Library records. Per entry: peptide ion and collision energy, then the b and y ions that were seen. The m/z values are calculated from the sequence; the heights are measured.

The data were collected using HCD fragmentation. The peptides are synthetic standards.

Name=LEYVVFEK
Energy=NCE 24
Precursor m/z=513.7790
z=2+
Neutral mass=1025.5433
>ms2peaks
147.1128|3403 "y1+"
243.1339|7300 "b2+"
406.1973|826 "b3+"
423.2238|1193 "y3+"
505.2657|953 "b4+"
522.2922|1770 "y4+"
621.3607|1940 "y5+"
784.4240|10000 "y6+"
913.4666|2917 "y7+"

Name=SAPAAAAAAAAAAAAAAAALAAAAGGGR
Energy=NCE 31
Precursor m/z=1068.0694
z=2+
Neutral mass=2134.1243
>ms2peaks
175.1190|624 "y1+"
256.1292|329 "b3+"
289.1619|423 "y3+"
327.1663|803 "b4+"
346.1833|1820 "y4+"
398.2034|1324 "b5+"
417.2205|1935 "y5+"
469.2405|2177 "b6+"
488.2576|2100 "y6+"
540.2776|3357 "b7+"
559.2947|2649 "y7+"
611.3148|3584 "b8+"
630.3318|3193 "y8+"
682.3519|4028 "b9+"
743.4158|2252 "y9+"
753.3890|3911 "b10+"
814.4530|3870 "y10+"
824.4261|3340 "b11+"
885.4901|4858 "y11+"
895.4632|2551 "b12+"
956.5272|6421 "y12+"
966.5003|2056 "b13+"
1027.5643|7744 "y13+"
1037.5375|1632 "b14+"
1098.6014|8823 "y14+"
1108.5746|869 "b15+"
1169.6385|9863 "y15+"
1179.6117|662 "b16+"
1240.6757|10000 "y16+"
1250.6488|464 "b17+"
1311.7128|8926 "y17+"
1321.6859|348 "b18+"
1382.7499|7681 "y18+"
1453.7870|5933 "y19+"
1524.8241|4460 "y20+"
1595.8612|3384 "y21+"
1666.8983|1840 "y22+"
1737.9354|583 "y23+"

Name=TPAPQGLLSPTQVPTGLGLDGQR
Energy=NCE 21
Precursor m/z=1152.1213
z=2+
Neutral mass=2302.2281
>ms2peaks
175.1190|667 "y1+"
270.1448|581 "b3+"
360.1990|3723 "y3+"
475.2259|553 "y4+"
495.2562|1046 "b5+"
645.3315|1602 "y6+"
665.3617|1953 "b7+"
758.4155|493 "y7+"
778.4457|4050 "b8+"
865.4778|3523 "b9+"
1013.5374|8081 "y10+"
1017.5526|10000 "y20++"
1053.0712|4094 "y21++"
1101.5975|609 "y22++"
1112.6058|1416 "y11+"
1290.7052|5698 "b13+"
1438.7649|5054 "y14+"
1525.7969|2795 "y15+"
1638.8810|815 "y16+"
1808.9865|739 "y18+"
1944.0437|1019 "b20+"

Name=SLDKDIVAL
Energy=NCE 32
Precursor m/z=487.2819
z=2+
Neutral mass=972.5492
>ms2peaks
132.1019|10000 "y1+"
201.1234|2036 "b2+"
203.1390|8384 "y2+"
302.2074|73 "y3+"
316.1503|682 "b3+"
386.2160|118 "b7++"
444.2453|1630 "b4+"
559.2722|5659 "b5+"
672.3563|8994 "b6+"
771.4247|3833 "b7+"
773.4404|1025 "y7+"
842.4618|1381 "b8+"